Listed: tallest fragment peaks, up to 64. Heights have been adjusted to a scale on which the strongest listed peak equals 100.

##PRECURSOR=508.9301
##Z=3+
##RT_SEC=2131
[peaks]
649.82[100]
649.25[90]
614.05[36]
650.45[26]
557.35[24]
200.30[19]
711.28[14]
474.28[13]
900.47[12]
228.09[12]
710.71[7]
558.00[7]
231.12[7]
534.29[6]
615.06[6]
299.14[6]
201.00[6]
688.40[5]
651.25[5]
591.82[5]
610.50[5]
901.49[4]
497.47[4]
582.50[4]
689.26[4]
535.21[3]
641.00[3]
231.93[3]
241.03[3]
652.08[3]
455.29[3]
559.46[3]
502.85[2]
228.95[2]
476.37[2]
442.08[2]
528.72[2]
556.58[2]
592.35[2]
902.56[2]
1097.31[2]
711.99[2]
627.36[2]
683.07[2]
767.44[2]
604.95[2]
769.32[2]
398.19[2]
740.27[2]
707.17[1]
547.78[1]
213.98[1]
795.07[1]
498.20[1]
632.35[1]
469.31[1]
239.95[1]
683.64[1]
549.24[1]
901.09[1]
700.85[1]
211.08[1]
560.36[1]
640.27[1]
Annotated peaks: 200.30 a2, 228.09 b2, 231.12 y2, 299.14 b3, 528.72 y9++, 557.35 y10++, 614.05 y11++, 649.82 y12++, 688.40 y6, 900.47 y8
Peptide: NIAIGRPDEATRPD
Posterior probability: 99%
PTMs: none
Chemical formula: C63H105N21O23
Theoretical neutral mass: 1523.7692 Da
Intensity explained: 45%
Backbone bonds with an ion: 7 of 13
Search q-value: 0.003
Precursor neutral mass: 1523.768 Da
Cleavage: one end was not made by the enzyme

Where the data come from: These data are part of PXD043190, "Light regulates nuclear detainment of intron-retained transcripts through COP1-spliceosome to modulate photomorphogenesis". Material from Arabidopsis thaliana was analysed. Recorded for this sample: genotype: DCS5 overexpression (YFP tag); treatment: immunoprecipitation bait DCS5 (YFP tag). Digested with trypsin. These are HCD spectra acquired on Orbitrap Fusion. Fragment tolerance: 0.5 m/z.